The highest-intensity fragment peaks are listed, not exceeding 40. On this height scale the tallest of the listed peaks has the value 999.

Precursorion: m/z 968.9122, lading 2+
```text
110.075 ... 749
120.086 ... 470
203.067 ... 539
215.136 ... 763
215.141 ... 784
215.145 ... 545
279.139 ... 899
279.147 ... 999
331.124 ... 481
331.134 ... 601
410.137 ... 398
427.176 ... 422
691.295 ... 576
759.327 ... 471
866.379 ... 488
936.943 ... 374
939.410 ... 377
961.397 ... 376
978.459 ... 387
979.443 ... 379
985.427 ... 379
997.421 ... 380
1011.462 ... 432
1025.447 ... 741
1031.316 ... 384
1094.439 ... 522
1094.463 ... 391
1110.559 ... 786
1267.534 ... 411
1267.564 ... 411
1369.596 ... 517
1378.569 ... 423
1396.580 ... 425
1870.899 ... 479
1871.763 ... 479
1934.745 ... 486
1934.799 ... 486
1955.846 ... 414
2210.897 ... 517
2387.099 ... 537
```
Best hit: SDSQDLGQHGLEEDFM[Oxidation]L, 90%
Chemical formula: C80H121N21O33S
Cleavages seen: 4 of 16
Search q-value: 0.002
Protein: Serglycin (SRGN, P10124)
Protein's organism: Homo sapiens
Order taken from the database: S1-D2, S3-G10, L11-E12, E13-F15, M16-L17
Fragment annotation: y2+ at 279.139, b2+ at 203.067, b10+ at 1025.447, b12+ at 1267.564, y2-CH4SO+ at 215.141

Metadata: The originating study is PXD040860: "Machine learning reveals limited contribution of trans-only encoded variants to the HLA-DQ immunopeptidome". Source species: Homo sapiens. Sample conditions: run type: fraction series; strain: IHW09093; material: HLA-homozygous B lymphoblastoid cells; medium: RPMI with 15% fetal bovine serum and sodium pyruvate; extract: HLA-DQ-bound peptides (SPVL3 antibody affinity eluate); fraction: RP-HPLC fraction 24. Prep note: protease digestion skipped. The spectra were recorded on TripleTOF 5600.